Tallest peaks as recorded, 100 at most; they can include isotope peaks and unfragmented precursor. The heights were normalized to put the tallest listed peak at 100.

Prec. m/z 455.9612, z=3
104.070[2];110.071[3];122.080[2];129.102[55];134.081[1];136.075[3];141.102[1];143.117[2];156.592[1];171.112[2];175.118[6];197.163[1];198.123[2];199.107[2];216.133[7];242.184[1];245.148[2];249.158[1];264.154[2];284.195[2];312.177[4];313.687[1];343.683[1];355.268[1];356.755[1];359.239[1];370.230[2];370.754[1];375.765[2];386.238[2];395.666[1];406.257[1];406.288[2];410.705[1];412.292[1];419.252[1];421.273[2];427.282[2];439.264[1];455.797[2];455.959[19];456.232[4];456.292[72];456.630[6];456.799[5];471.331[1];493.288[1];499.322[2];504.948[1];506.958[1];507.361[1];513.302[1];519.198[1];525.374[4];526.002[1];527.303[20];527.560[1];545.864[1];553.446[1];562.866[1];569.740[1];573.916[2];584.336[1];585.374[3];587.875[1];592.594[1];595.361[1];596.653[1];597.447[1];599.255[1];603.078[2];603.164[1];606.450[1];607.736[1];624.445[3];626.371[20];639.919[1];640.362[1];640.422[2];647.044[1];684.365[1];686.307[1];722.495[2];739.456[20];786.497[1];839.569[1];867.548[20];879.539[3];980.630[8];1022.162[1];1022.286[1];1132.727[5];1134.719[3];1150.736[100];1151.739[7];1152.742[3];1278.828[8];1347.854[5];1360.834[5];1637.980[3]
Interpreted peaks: 175.118: y1 +R, 312.177: y2 +H, 156.592: y2^2, 527.303: y4 +SK, 264.154: y4^2, 626.371: y5 +V, 313.687: y5^2, 739.456: y6 +L, 370.230: y6^2, 867.548: y7 +K, 980.630: y8 +I, 1150.736: y10 +GL, 1278.828: y11 +K, 639.919: y11^2, 216.133: b2 +SK, 386.238: b4 +GL, 499.322: b5 +I, 370.754: b7^2 +KL, 839.569: b8 +V, 1132.727: y10-18, 198.123: b2-18, 199.107: b2-17, 722.495: b7-18, 471.331: a5, 455.959: precursor^3, 143.117: internal GL-28, 171.112: internal GL, 242.184: internal IK, 284.195: internal GLI, 355.268: internal LIK, 412.292: internal KGLI, 110.071: H immonium, 1151.739: y10 M+1, 1152.742: y10 M+2
ID: SKGLIKLVSKHR, almost certain, 99%
PTMs: none
Elemental formula: C61H112N20O15
Error: +0.1 ppm
Matched intensity: 54%
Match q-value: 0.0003
Order taken from the database: G3-L4, S9-K10

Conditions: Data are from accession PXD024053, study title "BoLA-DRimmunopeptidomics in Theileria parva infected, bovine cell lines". The sample is from Bos taurus. No protease step here; the peptides were measured undigested.